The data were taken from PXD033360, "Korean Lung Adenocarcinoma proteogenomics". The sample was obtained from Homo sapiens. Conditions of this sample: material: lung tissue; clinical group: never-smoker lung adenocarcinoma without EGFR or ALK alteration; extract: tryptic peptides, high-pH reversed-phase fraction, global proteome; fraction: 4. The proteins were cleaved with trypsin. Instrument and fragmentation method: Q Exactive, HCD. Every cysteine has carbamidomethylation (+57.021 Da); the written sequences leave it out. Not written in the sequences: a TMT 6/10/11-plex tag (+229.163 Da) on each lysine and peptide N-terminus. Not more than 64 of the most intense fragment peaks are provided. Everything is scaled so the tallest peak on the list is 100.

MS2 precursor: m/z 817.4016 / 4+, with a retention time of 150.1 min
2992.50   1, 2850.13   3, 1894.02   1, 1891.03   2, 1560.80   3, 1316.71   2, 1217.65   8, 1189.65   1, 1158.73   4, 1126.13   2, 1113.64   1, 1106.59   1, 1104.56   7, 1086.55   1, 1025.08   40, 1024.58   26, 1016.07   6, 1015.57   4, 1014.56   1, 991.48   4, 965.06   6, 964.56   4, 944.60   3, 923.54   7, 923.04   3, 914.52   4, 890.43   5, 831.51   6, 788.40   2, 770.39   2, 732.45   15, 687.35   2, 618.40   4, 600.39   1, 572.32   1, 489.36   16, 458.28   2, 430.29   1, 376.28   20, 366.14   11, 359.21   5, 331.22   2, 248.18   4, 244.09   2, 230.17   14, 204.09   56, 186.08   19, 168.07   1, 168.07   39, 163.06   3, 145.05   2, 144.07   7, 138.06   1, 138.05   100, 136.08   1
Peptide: EVN(HexNAc3Hex5)DTLLVNELK with an M+2 precursor (prob. 90%)
Modifications: an N-glycan of composition HexNAc3Hex5 on N3
Elemental formula: C130[13C]8H232N20[15N]2O66
Explained intensity: 85%
Bonds covered: 11 of 11
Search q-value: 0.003
Matched peaks: 138.05 -> oxonium HexNAc fragment, 144.07 -> oxonium HexNAc fragment, 168.07 -> oxonium HexNAc-2H2O, 186.08 -> oxonium HexNAc-H2O, 204.09 -> oxonium HexNAc, 230.17 -> whole tag, 244.09 -> int. NE, 331.22 -> a1, 359.21 -> b1, 366.14 -> oxonium HexHexNAc, 376.28 -> y1, 430.29 -> a2, 458.28 -> b2, 489.36 -> y2, 572.32 -> b3, 600.39 -> y3-H2O, 618.40 -> y3, 687.35 -> b4, 732.45 -> y4, 770.39 -> b5-H2O, 788.40 -> b5, 831.51 -> y5, 923.04 -> Y0²⁺, 923.54 -> Y0²⁺ iso1, 944.60 -> y6, 1014.56 -> b7, 1015.57 -> b7 iso1, 1024.58 -> Y1²⁺, 1025.08 -> Y1²⁺ iso1, 1113.64 -> b8, 1126.13 -> Y2²⁺, 1158.73 -> y8